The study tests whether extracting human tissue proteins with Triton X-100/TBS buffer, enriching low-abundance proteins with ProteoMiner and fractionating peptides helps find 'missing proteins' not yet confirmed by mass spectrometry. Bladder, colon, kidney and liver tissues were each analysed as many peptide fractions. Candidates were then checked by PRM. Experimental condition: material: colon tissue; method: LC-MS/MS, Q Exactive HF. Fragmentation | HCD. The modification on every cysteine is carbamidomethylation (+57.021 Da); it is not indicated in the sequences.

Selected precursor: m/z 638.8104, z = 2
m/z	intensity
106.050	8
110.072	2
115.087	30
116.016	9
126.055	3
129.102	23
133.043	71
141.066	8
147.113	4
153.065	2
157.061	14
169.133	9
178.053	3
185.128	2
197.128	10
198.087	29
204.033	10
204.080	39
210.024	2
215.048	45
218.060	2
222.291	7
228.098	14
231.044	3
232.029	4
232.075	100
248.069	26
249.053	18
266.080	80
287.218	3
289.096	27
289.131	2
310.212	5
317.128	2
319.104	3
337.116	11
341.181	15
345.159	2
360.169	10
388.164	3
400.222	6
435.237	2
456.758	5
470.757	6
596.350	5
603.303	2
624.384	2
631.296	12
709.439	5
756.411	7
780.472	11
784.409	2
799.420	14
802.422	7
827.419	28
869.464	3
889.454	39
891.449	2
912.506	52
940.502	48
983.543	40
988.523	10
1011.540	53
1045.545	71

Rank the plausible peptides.
ACGVSRPVIACS [almost certain]

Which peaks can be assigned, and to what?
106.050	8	y_1
110.072	2	?
115.087	30	?
116.016	9	?
126.055	3	?
129.102	23	?
133.043	71	immonium C(cam)
141.066	8	?
147.113	4	?
153.065	2	?
157.061	14	?
169.133	9	internal PV-CO
178.053	3	?
185.128	2	internal IA
197.128	10	internal PV
198.087	29	?
204.033	10	?
204.080	39	a_2
210.024	2	?
215.048	45	?
218.060	2	internal CG
222.291	7	?
228.098	14	?
231.044	3	?
232.029	4	?
232.075	100	b_2
248.069	26	y_2-H2O
249.053	18	?
266.080	80	y_2
287.218	3	?
289.096	27	b_3
289.131	2	?
310.212	5	internal PVI
317.128	2	internal CGV
319.104	3	y_3-H2O
337.116	11	y_3
341.181	15	?
345.159	2	internal IAC
360.169	10	a_4
388.164	3	b_4
400.222	6	?
435.237	2	?
456.758	5	?
470.757	6	b_9²⁺
596.350	5	?
603.303	2	a_6
624.384	2	?
631.296	12	b_6
709.439	5	?
756.411	7	?
780.472	11	?
784.409	2	y_7-H2O
799.420	14	a_8
802.422	7	y_7
827.419	28	b_8
869.464	3	?
889.454	39	y_8
891.449	2	?
912.506	52	a_9
940.502	48	b_9
983.543	40	a_10
988.523	10	y_9
1011.540	53	b_10
1045.545	71	y_10